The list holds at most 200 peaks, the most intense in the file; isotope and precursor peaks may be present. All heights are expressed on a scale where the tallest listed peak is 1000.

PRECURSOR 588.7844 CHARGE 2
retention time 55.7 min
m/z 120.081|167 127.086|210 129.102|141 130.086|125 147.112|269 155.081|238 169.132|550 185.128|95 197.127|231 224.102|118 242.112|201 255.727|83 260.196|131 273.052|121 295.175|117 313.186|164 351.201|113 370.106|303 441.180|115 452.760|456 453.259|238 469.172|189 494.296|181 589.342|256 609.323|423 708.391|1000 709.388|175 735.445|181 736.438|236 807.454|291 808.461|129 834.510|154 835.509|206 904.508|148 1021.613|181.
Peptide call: C(+39.99)EPVVDSFIK (confidence 75%)
Observed mass: 1175.554 Da
Marked peaks:
immonium F	120.081
y1-H2O	129.102
y1-NH3	130.086
y1	147.112
internal-PV-CO	169.132
internal-PV	197.127
y2	260.196
b2	273.052
b3	370.106
a4	441.180
y8++	452.760
y8++ M+1	453.259
b4	469.172
y4	494.296
y5	609.323
y6	708.391
y6 M+1	709.388
y7	807.454
y7 M+1	808.461
y8	904.508

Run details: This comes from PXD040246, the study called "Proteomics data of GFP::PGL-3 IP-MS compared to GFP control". Sample organism: Caenorhabditis elegans. The sample: material: embryos; treatment: heat stress (26 °C); extract: GFP-Trap immunoprecipitation. The protein sample was treated with trypsin for digestion. MS instrument: Orbitrap Exploris 480 | fragmentation: HCD.